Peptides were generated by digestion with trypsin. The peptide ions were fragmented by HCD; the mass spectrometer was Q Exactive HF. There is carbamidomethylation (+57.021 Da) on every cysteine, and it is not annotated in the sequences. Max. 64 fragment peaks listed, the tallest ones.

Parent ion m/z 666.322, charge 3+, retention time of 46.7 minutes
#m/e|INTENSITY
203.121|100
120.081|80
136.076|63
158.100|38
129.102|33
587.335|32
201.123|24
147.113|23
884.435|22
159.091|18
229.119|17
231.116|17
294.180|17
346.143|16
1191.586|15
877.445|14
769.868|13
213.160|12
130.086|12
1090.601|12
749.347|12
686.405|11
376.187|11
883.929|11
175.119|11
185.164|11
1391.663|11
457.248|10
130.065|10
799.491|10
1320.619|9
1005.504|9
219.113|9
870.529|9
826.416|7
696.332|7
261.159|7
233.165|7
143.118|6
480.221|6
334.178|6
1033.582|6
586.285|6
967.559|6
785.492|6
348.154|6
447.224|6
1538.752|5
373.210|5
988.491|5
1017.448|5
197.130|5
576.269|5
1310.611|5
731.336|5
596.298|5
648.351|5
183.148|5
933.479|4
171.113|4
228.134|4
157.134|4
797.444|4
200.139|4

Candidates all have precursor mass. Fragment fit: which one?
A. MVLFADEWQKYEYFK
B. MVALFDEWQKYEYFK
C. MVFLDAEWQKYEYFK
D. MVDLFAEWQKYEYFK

Chosen: D (MVDLFAEWQKYEYFK). Matching b and y ions: 12 for A, 12 for B, 14 for C and 18 for D.

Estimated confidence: near certain, 99%
Labelled peaks: 147.113 is y1, 294.180 is y2, 457.248 is y3, 586.285 is y4, 749.347 is y5, 877.445 is y6, 1005.504 is y7, 1191.586 is y8, 596.298 is y8++, 1320.619 is y9, 1391.663 is y10, 696.332 is y10++, 1538.752 is y11, 769.868 is y11++, 826.416 is y12++, 883.929 is y13++, 231.116 is b2, 346.143 is b3, 129.102 is y1-H2O, 130.086 is y1-NH3, 731.336 is y5-H2O, 988.491 is y7-NH3, 203.121 is a2, 201.123 is int DL-CO, 219.113 is int FA, 229.119 is int DL, 233.165 is int LF-CO, 261.159 is int LF, 348.154 is int FAE, 376.187 is int DLF, 447.224 is int DLFA, 120.081 is F immonium, 136.076 is Y immonium, 159.091 is W immonium, 884.435 is y13++ iso1